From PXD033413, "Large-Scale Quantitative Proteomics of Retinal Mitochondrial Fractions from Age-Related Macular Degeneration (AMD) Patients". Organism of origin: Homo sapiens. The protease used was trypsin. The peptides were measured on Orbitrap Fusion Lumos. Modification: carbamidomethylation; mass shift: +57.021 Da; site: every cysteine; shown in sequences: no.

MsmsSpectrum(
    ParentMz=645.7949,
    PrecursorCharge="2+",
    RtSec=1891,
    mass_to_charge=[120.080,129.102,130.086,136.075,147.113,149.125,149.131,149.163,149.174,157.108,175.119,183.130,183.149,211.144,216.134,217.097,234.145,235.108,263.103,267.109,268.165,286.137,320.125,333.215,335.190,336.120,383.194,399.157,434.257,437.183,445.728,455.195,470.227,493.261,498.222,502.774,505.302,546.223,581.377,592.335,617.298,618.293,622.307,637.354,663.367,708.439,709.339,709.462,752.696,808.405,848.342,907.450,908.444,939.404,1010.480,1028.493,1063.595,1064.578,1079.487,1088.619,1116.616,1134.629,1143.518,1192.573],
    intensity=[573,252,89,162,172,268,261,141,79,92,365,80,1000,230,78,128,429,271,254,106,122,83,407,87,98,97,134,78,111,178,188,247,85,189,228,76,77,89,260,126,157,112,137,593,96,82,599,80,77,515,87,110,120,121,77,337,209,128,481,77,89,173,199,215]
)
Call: FDGYVSESATSK, probability 0.99
Chemical formula: C56H83N13O22; Calculated mass: 1289.5776 Da; Precursor mass error: -1.8 ppm; Matched intensity: 38%; Bonds covered: 10 of 11; Measured neutral mass: 1289.575 Da; Order taken from the database: S8-A9
Peak labels: 120.080 -> imm(F) | 129.102 -> y1-H2O | 130.086 -> y1-NH3 | 136.075 -> imm(Y) | 147.113 -> y1 | 216.134 -> y2-H2O | 234.145 -> y2 | 235.108 -> a2 | 263.103 -> b2 | 320.125 -> b3 | 335.190 -> y3 | 336.120 -> int. DGY | 493.261 -> y5 | 622.307 -> y6 | 709.339 -> y7 | 808.405 -> y8 | 1010.480 -> y10-H2O | 1028.493 -> y10 | 1143.518 -> y11